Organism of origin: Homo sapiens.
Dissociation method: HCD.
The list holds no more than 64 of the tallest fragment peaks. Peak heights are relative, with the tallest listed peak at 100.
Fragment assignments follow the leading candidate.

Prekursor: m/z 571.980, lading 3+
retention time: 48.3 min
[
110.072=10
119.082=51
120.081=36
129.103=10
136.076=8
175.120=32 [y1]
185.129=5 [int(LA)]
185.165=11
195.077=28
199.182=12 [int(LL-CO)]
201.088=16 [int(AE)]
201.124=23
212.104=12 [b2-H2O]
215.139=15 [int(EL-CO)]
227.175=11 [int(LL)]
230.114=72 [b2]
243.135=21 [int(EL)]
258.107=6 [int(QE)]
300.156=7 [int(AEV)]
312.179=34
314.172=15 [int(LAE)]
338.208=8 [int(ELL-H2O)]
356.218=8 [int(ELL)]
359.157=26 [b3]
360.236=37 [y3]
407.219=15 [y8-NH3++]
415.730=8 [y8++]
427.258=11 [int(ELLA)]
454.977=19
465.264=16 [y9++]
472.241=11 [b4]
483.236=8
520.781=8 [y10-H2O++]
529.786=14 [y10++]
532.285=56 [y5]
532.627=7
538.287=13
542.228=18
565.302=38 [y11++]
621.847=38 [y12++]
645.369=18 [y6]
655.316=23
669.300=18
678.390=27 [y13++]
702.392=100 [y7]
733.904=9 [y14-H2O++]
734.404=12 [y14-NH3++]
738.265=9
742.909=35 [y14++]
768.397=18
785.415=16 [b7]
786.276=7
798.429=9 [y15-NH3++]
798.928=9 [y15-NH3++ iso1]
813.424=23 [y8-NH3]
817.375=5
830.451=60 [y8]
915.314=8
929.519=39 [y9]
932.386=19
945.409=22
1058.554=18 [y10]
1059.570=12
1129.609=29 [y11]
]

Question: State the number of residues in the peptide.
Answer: A total of 16 residues.

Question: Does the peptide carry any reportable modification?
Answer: Negative.

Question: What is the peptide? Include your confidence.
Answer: TQELLAEVQGLGDGKR, probability 99%

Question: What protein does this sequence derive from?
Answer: Pleckstrin homology domain-containing family O member 1 (PLEKHO1, Q53GL0), residues 319 to 334.

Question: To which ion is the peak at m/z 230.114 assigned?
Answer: The signal at m/z 230.114 is annotated b2: the first 2 residues (TQ), charge 1+.

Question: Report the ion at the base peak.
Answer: m/z: 702.392 | Ion: y7 | Description: the last 7 residues (GLGDGKR), charge 1+

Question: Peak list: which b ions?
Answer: b2, b3, b4 and b7.